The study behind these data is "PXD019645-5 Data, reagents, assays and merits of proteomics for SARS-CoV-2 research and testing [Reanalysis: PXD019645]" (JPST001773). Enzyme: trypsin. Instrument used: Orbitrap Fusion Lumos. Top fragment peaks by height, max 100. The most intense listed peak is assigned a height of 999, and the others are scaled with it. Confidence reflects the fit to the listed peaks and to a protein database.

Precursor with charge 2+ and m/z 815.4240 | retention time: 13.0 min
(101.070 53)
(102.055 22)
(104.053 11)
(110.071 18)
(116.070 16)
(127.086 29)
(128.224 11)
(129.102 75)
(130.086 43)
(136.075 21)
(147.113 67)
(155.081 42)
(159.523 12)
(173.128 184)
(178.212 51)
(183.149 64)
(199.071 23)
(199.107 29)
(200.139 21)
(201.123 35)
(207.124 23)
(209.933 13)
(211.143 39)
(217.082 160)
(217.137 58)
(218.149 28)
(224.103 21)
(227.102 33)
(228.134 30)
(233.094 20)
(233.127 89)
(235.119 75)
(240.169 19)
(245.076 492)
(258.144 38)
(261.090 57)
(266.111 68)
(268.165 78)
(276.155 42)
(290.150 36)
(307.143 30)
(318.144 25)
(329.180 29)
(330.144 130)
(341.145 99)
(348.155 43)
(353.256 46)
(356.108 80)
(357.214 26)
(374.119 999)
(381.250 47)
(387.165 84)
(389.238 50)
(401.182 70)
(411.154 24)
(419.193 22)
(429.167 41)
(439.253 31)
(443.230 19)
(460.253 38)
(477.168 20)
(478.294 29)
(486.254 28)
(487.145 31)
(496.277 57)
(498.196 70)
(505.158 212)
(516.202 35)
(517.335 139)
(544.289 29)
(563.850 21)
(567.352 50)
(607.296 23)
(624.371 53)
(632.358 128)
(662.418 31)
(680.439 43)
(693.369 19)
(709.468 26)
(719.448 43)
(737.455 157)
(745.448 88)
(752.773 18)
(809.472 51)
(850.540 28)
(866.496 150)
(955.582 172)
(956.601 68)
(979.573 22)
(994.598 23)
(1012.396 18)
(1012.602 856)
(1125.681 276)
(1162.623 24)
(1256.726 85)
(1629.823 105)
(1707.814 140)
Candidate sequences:
- DEEMIGPIIDKLEK: toss-up
- DEEMIGPILDKLEK: toss-up
Precursor neutral mass: 1628.833 Da
Annotated peaks for the first candidate:
* 147.11 = y1 +K
* 276.16 = y2 +E
* 389.24 = y3 +L
* 517.34 = y4 +K
* 632.36 = y5 +D
* 745.45 = y6 +I
* 955.58 = y8 +PI
* 478.29 = y8^2
* 1012.60 = y9 +G
* 1125.68 = y10 +I
* 1256.73 = y11 +M
* 245.08 = b2 +DE
* 374.12 = b3 +E
* 505.16 = b4 +M
* 129.10 = y1-H2O
* 130.09 = y1-NH3
* 258.14 = y2-H2O
* 994.60 = y9-H2O
* 356.11 = b3-H2O
* 487.15 = b4-H2O
* 217.08 = a2
* 477.17 = a4
* 127.09 = int. GP-CO
* 155.08 = int. GP
* 183.15 = int. PI-CO
* 211.14 = int. PI
* 233.09 = int. EM-CO
* 261.09 = int. EM
* 268.17 = int. IGP
* 357.21 = int. IDK
* 381.25 = int. IGPI
* 439.25 = int. PIID
* 486.25 = int. DKLE
* 567.35 = int. PIIDK
* 102.06 = immonium E
* 104.05 = immonium M